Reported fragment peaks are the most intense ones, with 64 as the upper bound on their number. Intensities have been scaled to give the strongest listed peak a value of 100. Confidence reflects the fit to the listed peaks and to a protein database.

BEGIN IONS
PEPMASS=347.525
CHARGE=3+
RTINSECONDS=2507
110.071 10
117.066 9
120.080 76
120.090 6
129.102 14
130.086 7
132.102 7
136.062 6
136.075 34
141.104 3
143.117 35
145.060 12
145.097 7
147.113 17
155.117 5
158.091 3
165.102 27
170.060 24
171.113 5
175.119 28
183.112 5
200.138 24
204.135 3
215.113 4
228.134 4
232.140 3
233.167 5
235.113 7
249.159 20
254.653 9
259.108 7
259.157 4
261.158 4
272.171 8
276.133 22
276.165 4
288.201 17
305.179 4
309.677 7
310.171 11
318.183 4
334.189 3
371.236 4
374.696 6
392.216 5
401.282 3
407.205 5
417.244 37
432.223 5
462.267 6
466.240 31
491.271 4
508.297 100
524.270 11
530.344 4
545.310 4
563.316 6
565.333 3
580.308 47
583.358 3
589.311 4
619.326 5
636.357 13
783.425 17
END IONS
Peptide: SGIFQPHVR, probability 99%
PTMs: none
Molecular formula: C47H73N15O12
Calculated mass: 1039.5563 Da
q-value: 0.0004
From protein: Nuclear pore complex protein Nup155 (Nup155, A0A8C2N6I4)
Order not fixed by the main ion series: S1-G2, P6-V8
Ion assignments: H immonium (110.071) | a2 (117.066) | F immonium (120.080) | b2 (145.060) | y1-NH3 (158.091) | y1 (175.119) | y4++ (254.653) | y5-NH3++ (310.171) | int. GIF (318.183) | int. PHV (334.189) | y6++ (392.216) | y4-NH3 (491.271) | y4 (508.297) | y5-NH3 (619.326) | y5 (636.357) | y6 (783.425)

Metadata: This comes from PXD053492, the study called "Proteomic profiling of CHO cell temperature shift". Material from Cricetulus griseus was analysed. The sample: strain: CHO-K1 (monoclonal antibody producing); material: cells; medium: SFM-II; treatment: temperature shift to 31 °C. Digest: trypsin. Setup: Orbitrap Eclipse, HCD.